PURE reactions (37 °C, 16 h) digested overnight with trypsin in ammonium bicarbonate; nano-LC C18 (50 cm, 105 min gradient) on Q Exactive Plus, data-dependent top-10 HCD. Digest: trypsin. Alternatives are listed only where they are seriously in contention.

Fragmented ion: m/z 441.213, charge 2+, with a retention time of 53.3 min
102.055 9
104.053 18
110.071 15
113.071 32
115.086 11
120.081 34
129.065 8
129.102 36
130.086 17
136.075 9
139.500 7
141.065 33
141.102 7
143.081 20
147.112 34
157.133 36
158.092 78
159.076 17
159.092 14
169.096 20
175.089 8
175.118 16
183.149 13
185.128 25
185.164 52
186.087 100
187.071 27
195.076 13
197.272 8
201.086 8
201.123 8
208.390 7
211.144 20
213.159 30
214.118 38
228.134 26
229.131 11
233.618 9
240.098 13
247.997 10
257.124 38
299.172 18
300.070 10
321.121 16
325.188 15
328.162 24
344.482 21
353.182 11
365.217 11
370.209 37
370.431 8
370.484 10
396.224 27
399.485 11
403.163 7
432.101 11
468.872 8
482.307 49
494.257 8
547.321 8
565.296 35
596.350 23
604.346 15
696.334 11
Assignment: NAMAEAFK (confident, 98%)
Molecular formula: C38H60N10O12S
Backbone bonds with an ion: 5 of 7
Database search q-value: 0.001
From protein: Small ribosomal subunit protein bS1 (rpsA, P0AG69)
Explained peaks:
y1: 147.112
y3: 365.217
y4: 494.257
y5: 565.296
y6: 696.334
b2: 186.087
y1-H2O: 129.102
y1-NH3: 130.086
a2: 158.092
int AMAE: 403.163
imm. E: 102.055
imm. M: 104.053
imm. F: 120.081